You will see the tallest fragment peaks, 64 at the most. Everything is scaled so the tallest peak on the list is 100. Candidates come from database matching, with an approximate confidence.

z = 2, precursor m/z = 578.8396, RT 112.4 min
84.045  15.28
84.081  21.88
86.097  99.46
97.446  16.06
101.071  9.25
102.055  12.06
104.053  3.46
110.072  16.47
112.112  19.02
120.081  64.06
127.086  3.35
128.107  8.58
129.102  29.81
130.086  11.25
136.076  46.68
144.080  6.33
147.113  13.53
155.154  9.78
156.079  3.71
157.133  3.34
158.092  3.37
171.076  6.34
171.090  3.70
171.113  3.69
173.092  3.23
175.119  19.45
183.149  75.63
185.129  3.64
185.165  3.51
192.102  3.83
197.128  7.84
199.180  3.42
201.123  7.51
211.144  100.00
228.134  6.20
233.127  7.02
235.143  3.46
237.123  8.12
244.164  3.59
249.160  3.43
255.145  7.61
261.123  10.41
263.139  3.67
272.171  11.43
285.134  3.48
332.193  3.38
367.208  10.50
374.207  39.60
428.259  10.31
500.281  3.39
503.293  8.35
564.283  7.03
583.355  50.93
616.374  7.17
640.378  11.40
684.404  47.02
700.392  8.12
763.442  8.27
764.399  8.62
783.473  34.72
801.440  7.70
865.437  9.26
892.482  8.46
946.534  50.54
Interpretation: [Delta:H(2)C(2)]-LAYVTPTIPR
Posterior probability: 0.85
Modifications: an acetaldehyde adduct on the N-terminus
Calculated monoisotopic mass: 1155.6652 Da
Share of listed intensity explained: 59%
Bond coverage: 6 of 9
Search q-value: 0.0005
Protein match: Protein phosphatase 1 regulatory subunit 12A (Ppp1r12a, Q9DBR7)
Location: 494-503
Taxon: Mus musculus
Neutral mass: 1155.665 Da
Stretches of unproven order: L1-A2, P6-I8
Interpreted peaks: 175.119 is y1, 272.171 is y2, 583.355 is y5, 684.404 is y6, 783.473 is y7, 946.534 is y8, 211.144 is b2, 374.207 is b3, 158.092 is y1-NH3, 255.145 is y2-NH3, 500.281 is y9-H2O++, 112.112 is a1, 183.149 is a2, 201.123 is internal VT, 235.143 is internal YV-CO, 263.139 is internal YV, 86.097 is imm(L/I), 136.076 is imm(Y)

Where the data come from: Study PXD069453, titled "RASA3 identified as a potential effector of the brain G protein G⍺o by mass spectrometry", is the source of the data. Source species: Mus musculus. Experimental condition: material: whole brain lysate immunoprecipitate; treatment: anti-Gαo IP, GDP; dose: 100 µM nucleotide; extract: gel plug in-gel tryptic digest. The protease here was trypsin. Mass spectrometer Q Exactive Plus, fragmentation HCD.